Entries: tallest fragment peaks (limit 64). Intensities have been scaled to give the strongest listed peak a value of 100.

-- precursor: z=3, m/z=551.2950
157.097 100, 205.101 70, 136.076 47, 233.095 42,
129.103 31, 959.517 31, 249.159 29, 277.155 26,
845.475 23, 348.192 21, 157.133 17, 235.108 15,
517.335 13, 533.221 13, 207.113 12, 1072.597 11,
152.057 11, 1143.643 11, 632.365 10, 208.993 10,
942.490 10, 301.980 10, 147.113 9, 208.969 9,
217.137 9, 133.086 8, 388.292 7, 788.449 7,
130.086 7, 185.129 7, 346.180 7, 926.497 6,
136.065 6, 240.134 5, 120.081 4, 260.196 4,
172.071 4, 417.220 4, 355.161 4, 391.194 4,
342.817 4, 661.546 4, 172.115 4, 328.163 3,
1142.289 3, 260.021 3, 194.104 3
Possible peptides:
1. TMLYAINGGVDEKLK - 0.99
Elemental formula: C73H122N18O23S | Calculated monoisotopic mass: 1650.8651 Da | Precursor error: -1.2 ppm | Backbone bonds with an ion: 12 of 14 | Neutral mass: 1650.863 Da | Stretches of unproven order: T1-M2, G9-V10
Ions assigned:
129.10: y1-H2O
130.09: y1-NH3
136.08: imm. Y
147.11: y1
157.10: internal GV
157.13: internal AI-CO
172.07: internal NG
185.13: internal AI
205.10: a2
207.11: internal YA-CO
233.10: b2
235.11: internal YA
249.16: internal LY-CO
260.20: y2
277.16: internal LY
328.16: internal NGGV
346.18: b3
348.19: internal LYA
388.29: y3
517.34: y4
632.37: y5
788.45: y7
845.48: y8
942.49: y9-NH3
959.52: y9
1072.60: y10
1143.64: y11

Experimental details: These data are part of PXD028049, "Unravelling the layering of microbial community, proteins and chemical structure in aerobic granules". The sample: organism: microbial community (aerobic granular sludge); extract: cation exchange resin layer extraction, protein. The protease here was trypsin. What were the spectra measured on? Q Exactive HF.